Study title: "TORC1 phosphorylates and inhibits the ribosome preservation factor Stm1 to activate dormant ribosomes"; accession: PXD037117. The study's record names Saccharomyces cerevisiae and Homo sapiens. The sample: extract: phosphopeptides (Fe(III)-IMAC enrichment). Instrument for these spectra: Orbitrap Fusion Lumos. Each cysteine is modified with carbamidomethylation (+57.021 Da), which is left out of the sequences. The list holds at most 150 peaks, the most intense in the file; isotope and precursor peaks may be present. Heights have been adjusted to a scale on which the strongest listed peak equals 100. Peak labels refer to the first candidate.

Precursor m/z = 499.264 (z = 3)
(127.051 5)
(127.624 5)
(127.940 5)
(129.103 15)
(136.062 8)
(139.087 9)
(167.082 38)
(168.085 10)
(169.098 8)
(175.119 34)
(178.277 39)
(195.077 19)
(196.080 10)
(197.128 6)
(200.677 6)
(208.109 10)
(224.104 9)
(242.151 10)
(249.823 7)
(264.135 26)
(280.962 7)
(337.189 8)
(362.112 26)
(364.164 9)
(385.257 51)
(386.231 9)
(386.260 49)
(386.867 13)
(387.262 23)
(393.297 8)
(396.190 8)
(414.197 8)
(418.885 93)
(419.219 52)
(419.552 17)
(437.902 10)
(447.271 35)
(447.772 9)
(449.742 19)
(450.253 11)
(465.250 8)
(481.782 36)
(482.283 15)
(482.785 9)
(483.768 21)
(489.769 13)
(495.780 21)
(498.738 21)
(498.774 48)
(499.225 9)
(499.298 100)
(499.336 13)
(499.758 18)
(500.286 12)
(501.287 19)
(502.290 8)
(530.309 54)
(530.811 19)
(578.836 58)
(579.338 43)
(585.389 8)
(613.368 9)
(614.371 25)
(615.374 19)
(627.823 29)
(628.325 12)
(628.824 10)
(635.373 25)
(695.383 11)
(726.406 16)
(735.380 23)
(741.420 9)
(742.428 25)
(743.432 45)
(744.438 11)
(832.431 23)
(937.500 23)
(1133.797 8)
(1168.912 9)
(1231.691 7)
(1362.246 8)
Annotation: none made
Rank 1: no reliable match